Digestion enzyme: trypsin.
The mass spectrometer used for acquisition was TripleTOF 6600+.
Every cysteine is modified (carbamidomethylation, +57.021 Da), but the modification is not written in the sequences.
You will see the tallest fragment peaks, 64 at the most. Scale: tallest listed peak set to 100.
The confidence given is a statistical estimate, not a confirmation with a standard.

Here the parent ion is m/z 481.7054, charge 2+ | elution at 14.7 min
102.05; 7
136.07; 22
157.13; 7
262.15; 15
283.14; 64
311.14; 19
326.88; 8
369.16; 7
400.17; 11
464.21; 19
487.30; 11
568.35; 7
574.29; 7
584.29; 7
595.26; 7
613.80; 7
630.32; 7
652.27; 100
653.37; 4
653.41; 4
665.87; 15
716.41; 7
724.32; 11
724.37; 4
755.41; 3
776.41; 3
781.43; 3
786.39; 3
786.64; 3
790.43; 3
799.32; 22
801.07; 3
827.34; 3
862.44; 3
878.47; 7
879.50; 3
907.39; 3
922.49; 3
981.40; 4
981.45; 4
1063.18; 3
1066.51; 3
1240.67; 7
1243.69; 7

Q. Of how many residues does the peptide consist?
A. Residues: 8.

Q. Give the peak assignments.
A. 262.15 y2 +SR, 464.21 y4 +SD, 595.26 y5 +M, 652.27 y6 +G, 400.17 y7++ +F, 311.14 b2 +YF, 283.14 a2, 136.07 imm(Y)

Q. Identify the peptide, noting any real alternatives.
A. YFGMSDSR
Conf.: almost certain, 99%